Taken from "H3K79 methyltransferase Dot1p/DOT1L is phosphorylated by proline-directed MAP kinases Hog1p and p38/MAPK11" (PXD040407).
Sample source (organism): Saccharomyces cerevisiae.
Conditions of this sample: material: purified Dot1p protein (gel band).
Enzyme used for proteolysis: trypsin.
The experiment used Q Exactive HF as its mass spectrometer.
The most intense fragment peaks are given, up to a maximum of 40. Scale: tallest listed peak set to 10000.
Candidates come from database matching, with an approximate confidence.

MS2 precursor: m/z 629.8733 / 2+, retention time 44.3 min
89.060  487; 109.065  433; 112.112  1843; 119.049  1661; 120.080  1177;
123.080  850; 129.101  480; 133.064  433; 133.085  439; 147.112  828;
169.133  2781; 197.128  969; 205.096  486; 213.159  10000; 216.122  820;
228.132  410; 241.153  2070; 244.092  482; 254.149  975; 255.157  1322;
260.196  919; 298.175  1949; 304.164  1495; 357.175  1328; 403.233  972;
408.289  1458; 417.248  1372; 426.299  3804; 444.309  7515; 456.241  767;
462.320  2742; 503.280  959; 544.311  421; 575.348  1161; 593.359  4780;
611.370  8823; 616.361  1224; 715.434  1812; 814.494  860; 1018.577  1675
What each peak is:
213.16  a2
241.15  b2
298.18  b3
715.43  y6
1018.58  y9
304.16  internal-GFV
417.25  internal-LGFV
357.18  internal-INE
616.36  y5
120.08  F immonium
403.23  internal-GFVV
503.28  y4
260.20  y2
814.49  y7
147.11  y1
456.24  internal-VINE
129.10  y1-H2O
544.31  b5
Proposed peptides:
1. [Delta:H(2)C(2)]-TLGFVVINEIK, 80%
2. none of these, 20%
Precursor neutral mass: 1257.732 Da